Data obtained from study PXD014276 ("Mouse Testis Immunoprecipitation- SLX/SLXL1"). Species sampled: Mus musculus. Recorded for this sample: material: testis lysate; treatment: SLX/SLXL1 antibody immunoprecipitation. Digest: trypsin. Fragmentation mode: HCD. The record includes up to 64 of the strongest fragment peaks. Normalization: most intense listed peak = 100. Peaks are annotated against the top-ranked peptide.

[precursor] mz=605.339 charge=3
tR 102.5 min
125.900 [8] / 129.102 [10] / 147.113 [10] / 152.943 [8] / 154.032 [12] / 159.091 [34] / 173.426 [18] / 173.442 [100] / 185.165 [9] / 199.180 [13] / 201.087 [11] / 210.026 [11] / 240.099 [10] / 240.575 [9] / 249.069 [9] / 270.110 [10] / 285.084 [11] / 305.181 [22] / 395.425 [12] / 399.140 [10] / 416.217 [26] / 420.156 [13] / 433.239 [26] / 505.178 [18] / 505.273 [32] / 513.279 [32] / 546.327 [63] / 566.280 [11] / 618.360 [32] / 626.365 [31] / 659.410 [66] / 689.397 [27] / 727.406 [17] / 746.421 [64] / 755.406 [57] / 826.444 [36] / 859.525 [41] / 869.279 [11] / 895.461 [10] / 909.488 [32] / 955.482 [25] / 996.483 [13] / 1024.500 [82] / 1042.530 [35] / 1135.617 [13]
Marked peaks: y(1) +K at 147.113, y(3) +SA at 305.181, y(4) +Q at 433.239, y(5) +L at 546.327, y(6) +L at 659.410, y(8) +SL at 859.525, b(4) at 513.279, b(5) +L at 626.365, b(6) +E at 755.406, b(7) +A at 826.444, b(8) +E at 955.482, b(9) +S at 1042.530, y(1)-H2O at 129.102, y(4)-NH3 at 416.217, b(9)-H2O at 1024.500, b(13)-H2O 2+ at 746.421, a(6) at 727.406, internal-EA at 201.087
Potential peptides:
- LRNELEAESLLLQSAK [0.99]
Intensity explained: 57% | Bonds covered: 11 of 15 | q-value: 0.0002 | From protein: GI:13385330 (1700010I14Rik, Q7TPG0) | Residues: 348-363 | Species: Mus musculus | Measured neutral mass: 1812.995 Da